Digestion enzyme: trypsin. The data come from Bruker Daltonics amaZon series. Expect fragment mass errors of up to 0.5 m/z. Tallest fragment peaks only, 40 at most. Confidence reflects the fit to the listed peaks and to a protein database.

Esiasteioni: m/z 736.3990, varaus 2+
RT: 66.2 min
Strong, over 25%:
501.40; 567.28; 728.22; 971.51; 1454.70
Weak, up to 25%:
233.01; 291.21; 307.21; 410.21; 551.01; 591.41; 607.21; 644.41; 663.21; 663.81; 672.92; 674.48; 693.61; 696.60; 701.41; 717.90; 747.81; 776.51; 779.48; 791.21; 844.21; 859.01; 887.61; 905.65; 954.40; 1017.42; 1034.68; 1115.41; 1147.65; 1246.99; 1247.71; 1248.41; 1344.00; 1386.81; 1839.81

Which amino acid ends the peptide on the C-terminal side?
Lysine (K).

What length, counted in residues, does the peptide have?
It has 13 residues.

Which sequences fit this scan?
1. KPVIEEC(cam)DAGLLK | secure, 99%

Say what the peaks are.
307.21 -> b3-H2O, 501.40 -> y5, 567.28 -> b5, 607.21 -> b11^2, 696.60 -> b6, 776.51 -> y7, 887.61 -> y8-H2O, 905.65 -> y8, 954.40 -> b8-NH3, 971.51 -> b8, 1017.42 -> y9-NH3, 1034.68 -> y9, 1147.65 -> y10, 1246.99 -> y11, 1344.00 -> y12

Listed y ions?
y5, y7, y8, y9, y10, y11 and y12.